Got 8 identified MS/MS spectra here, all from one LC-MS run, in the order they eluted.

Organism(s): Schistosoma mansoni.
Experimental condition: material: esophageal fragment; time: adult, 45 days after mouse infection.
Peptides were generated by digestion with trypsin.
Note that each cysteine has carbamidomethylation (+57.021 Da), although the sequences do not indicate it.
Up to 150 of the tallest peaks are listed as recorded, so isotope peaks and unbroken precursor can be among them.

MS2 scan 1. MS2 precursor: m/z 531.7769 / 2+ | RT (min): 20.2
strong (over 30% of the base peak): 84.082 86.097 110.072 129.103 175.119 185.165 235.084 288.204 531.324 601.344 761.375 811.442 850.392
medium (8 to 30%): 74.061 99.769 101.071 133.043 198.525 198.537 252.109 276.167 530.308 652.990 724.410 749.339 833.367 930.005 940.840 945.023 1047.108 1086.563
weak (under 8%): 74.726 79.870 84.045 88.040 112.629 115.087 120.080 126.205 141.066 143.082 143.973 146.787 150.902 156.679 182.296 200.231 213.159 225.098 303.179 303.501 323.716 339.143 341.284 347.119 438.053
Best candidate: NHSGHLELR 95%
PTMs: none
Calculated monoisotopic mass: 1061.5366 Da
Order taken from the database: N1-H2, G4-E7
Marked peaks: 84.045 -> imm. E-H2O, 86.097 -> imm. L/I, 110.072 -> imm. H, 175.119 -> y1, 235.084 -> b2-NH3, 252.109 -> b2, 288.204 -> y2, 339.143 -> b3, 724.410 -> y6, 811.442 -> y7

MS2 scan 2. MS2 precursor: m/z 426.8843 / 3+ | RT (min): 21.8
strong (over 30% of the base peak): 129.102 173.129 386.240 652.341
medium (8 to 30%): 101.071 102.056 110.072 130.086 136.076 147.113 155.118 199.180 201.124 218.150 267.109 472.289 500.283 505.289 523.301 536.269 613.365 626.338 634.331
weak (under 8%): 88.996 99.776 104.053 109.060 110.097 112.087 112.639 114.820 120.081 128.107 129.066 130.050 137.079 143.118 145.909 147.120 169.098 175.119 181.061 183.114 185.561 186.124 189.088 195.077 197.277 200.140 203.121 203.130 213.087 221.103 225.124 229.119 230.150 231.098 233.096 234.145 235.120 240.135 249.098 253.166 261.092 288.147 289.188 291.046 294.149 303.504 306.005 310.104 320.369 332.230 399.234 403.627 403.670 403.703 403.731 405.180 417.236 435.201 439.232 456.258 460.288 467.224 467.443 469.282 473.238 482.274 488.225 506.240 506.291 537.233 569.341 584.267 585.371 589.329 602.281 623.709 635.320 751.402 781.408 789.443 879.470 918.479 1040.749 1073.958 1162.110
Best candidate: LRETLENEM[Oxidation]K 90%
PTMs: oxidation on M9
Calculated monoisotopic mass: 1277.6286 Da
Order taken from the database: L1-E3, N7-E8
Marked peaks: 102.056 -> imm. E, 104.053 -> imm. M, 112.087 -> imm. R-NH3, 129.102 -> y1-H2O, 130.086 -> y1-NH3, 147.113 -> y1, 230.150 -> y2-CH4SO, 253.166 -> b2-NH3, 294.149 -> y2, 399.234 -> b3, 405.180 -> y3-H2O, 472.289 -> a4, 473.238 -> y4-CH4SO, 482.274 -> b4-H2O, 500.283 -> b4, 537.233 -> y4, 585.371 -> a5, 602.281 -> y5-CH4SO, 613.365 -> b5
Further peaks fit a co-eluting peptide: VMEESIEQGKK [z=3] - 332.230 -> y3, 460.288 -> y4, 589.329 -> y5, 789.443 -> y7

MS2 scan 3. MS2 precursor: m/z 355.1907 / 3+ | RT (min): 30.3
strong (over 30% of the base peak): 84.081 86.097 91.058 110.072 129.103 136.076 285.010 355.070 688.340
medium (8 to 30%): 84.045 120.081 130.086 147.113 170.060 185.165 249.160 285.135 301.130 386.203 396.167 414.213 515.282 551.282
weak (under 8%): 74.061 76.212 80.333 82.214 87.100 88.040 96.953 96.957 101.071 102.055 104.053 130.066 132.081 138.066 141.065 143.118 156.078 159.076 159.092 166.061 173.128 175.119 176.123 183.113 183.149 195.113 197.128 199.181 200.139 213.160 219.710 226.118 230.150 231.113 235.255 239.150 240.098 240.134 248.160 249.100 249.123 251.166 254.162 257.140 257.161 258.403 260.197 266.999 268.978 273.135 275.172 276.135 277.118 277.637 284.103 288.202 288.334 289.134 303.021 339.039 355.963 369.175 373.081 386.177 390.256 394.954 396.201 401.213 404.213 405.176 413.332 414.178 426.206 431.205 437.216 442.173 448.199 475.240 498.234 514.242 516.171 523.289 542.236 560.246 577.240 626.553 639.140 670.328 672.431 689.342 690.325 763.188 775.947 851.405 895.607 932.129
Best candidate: VLYHFEQK 99%
PTMs: none
Calculated monoisotopic mass: 1062.5498 Da
Order taken from the database: V1-L2
Marked peaks: 74.061 -> y1²⁺, 84.045 -> imm. E-H2O, 84.081 -> imm. K-NH3, 86.097 -> imm. L/I, 87.100 -> imm. L/I isotope, 101.071 -> imm. Q, 102.055 -> imm. E, 110.072 -> imm. H, 120.081 -> imm. F, 129.103 -> y1-H2O, 130.086 -> y1-NH3, 136.076 -> imm. Y, 147.113 -> y1, 185.165 -> a2, 213.160 -> b2, 257.161 -> y2-H2O, 275.172 -> y2, 386.203 -> y3-H2O, 396.167 -> int HFE-H2O, 404.213 -> y3, 405.176 -> int FEQ, 414.178 -> int HFE, 414.213 -> int LYH, 426.206 -> y6²⁺, 448.199 -> int YHF, 542.236 -> int HFEQ, 551.282 -> y4, 577.240 -> int YHFE, 670.328 -> y5-H2O, 688.340 -> y5, 689.342 -> y5 isotope, 851.405 -> y6

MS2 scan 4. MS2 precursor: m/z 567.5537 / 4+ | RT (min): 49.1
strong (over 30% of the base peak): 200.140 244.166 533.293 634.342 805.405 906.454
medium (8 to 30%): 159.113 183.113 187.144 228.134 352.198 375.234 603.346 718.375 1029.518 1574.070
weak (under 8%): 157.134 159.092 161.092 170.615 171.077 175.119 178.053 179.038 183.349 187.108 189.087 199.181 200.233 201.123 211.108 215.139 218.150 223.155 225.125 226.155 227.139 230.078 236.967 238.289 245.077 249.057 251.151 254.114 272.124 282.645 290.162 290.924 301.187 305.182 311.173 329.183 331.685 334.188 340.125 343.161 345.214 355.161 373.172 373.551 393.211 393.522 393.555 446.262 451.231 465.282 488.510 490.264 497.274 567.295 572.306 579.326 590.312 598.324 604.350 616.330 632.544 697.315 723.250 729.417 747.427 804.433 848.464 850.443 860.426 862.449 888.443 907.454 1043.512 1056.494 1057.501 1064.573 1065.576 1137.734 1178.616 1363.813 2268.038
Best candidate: TIHINKDELNLNDLTSTTPK 99%
PTMs: none
Calculated monoisotopic mass: 2266.1805 Da
Order taken from the database: T1-I2, K6-L9, L11-N12, P19-K20
Marked peaks: 187.144 -> a2, 215.139 -> b2, 226.155 -> y2-H2O, 227.139 -> y2-NH3, 244.166 -> y2, 334.188 -> b3-H2O, 343.161 -> int LND, 345.214 -> y3, 352.198 -> b3, 355.161 -> int KDE-H2O, 373.172 -> int KDE, 446.262 -> y4, 465.282 -> b4, 533.293 -> y5, 579.326 -> b5, 616.330 -> y6-H2O, 634.342 -> y6, 729.417 -> y7-H2O, 747.427 -> y7, 804.433 -> b7-H2O, 862.449 -> y8, 1064.573 -> b9, 1065.576 -> b9 isotope, 1178.616 -> b10
Further peaks fit a co-eluting peptide: NLTSDLDSLR [z=2] - 175.119 -> y1, 228.134 -> b2, 329.183 -> b3, 375.234 -> y3, 490.264 -> y4, 603.346 -> y5, 718.375 -> y6, 805.405 -> y7, 906.454 -> y8

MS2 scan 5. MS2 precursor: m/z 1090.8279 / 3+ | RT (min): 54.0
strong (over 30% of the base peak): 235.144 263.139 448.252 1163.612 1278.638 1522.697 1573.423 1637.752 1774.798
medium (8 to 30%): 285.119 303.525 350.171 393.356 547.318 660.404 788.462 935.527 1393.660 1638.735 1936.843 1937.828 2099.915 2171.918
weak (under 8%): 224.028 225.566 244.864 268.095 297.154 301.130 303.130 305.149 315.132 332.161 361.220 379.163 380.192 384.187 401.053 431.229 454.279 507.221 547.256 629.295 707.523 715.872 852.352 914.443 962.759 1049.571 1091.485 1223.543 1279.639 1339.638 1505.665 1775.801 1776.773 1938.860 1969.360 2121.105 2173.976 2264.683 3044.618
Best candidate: YVSQSVGSQYAYYHDEDDNNFQLVSSVR 99%
PTMs: none
Calculated monoisotopic mass: 3269.4538 Da
Order taken from the database: Y1-V2, Q4-Y13, S26-R28
Marked peaks: 235.144 -> a2, 263.139 -> b2, 285.119 -> int SQS-H2O, 301.130 -> int YH, 303.130 -> int SQS, 332.161 -> b3-H2O, 350.171 -> b3, 361.220 -> y3, 379.163 -> int SQY, 431.229 -> y4-NH3, 448.252 -> y4, 547.256 -> b5-H2O, 547.318 -> y5, 660.404 -> y6, 788.462 -> y7, 935.527 -> y8, 1049.571 -> y9, 1163.612 -> y10, 1223.543 -> y20-NH3²⁺, 1278.638 -> y11, 1279.639 -> y11 isotope, 1393.660 -> y12, 1522.697 -> y13, 1637.752 -> y14, 1774.798 -> y15, 1775.801 -> y15 isotope

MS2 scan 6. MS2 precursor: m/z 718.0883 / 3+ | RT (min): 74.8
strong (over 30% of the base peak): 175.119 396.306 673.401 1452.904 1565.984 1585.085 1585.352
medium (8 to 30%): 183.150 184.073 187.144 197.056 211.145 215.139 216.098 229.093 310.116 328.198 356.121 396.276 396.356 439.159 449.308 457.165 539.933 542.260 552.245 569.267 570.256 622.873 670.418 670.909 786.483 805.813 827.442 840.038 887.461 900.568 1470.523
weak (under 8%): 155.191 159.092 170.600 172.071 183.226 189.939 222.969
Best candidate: GSGGNTLIIGNLRLLSAGLIGR 90%
PTMs: none
Calculated monoisotopic mass: 2151.2488 Da
Order taken from the database: G1-T6, G10-L14, S16-G21
Marked peaks: 172.071 -> int GN, 175.119 -> y1, 184.073 -> b3-H2O, 187.144 -> int TL-CO, 215.139 -> int TL, 216.098 -> int NT, 229.093 -> int GGN, 328.198 -> y3-NH3, 356.121 -> b5-NH3, 457.165 -> b6-NH3, 569.267 -> b7-H2O, 570.256 -> b7-NH3, 670.418 -> y13²⁺, 673.401 -> y7, 786.483 -> y8, 840.038 -> y16²⁺, 1452.904 -> y14, 1565.984 -> y15

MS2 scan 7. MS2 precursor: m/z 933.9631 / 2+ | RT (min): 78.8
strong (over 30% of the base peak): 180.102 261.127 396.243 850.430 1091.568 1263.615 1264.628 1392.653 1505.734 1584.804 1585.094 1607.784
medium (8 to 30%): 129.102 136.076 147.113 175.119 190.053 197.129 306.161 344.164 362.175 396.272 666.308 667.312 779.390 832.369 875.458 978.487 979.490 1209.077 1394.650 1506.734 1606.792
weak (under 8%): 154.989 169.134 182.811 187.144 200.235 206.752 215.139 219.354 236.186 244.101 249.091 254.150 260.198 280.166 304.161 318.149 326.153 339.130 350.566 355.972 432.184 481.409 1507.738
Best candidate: IM[Oxidation]TIEGDLQAICSIMR 99%
PTMs: oxidation on M2
Calculated monoisotopic mass: 1865.9049 Da
Order taken from the database: I1-M2, G6-D7, C12-I14
Marked peaks: 175.119 -> y1, 187.144 -> int TI-CO, 197.129 -> b2-CH4SO, 215.139 -> int TI, 249.091 -> int M[Oxidation]T, 261.127 -> b2, 306.161 -> y2, 344.164 -> b3-H2O, 362.175 -> b3, 666.308 -> y5, 667.312 -> y5 isotope, 779.390 -> y6, 850.430 -> y7, 978.487 -> y8, 979.490 -> y8 isotope, 1091.568 -> y9, 1263.615 -> y11, 1264.628 -> y11 isotope, 1392.653 -> y12, 1505.734 -> y13, 1506.734 -> y13 isotope, 1507.738 -> y13 2nd isotope, 1606.792 -> y14, 1607.784 -> y14 isotope

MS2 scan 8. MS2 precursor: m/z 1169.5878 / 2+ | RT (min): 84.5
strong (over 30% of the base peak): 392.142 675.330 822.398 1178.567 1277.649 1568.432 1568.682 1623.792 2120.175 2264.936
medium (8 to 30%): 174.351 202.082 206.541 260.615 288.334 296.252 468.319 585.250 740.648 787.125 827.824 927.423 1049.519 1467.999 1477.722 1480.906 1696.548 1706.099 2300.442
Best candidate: LSANSEIFAQVENLFNGEDLK 90%
PTMs: none
Calculated monoisotopic mass: 2337.1489 Da
Order taken from the database: L1-I7, F8-Q10, N13-L14, N16-K21
Marked peaks: 585.250 -> b6-NH3, 675.330 -> y6, 822.398 -> y7, 1049.519 -> y9, 1178.567 -> y10, 1277.649 -> y11, 1623.792 -> y14